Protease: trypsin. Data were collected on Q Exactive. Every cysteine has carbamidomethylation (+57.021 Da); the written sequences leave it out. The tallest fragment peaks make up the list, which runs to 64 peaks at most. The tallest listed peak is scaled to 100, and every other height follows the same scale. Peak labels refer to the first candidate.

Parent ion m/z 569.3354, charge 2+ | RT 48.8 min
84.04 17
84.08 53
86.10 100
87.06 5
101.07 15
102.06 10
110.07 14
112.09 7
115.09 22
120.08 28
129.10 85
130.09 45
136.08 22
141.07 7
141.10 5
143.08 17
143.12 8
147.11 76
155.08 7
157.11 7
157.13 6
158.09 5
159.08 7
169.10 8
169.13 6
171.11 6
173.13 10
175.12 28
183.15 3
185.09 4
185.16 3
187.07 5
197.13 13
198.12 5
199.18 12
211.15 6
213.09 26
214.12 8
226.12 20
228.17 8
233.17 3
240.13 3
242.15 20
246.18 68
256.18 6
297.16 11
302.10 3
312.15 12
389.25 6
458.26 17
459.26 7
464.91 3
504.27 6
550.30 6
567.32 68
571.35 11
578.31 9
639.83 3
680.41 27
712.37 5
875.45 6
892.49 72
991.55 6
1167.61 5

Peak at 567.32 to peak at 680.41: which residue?
The separation is 113.09, consistent with leucine or isoleucine (L/I) at residue mass 113.08.

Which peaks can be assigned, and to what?
mz,ion
86.10,immonium L/I
129.10,y1-H2O
147.11,y1
892.49,b8
567.32,b5
246.18,y2
84.08,immonium K-NH3
130.09,y1-NH3
680.41,b6
213.09,internal PD
458.26,y4
197.13,internal VP
312.15,internal PVD
571.35,y5
228.17,y2-H2O
112.09,immonium R-NH3
169.13,internal VP-CO
875.45,b8-NH3
550.30,b5-NH3
256.18,b2
185.09,internal PD-CO

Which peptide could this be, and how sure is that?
{"RVPVDLPDVK": 0.99}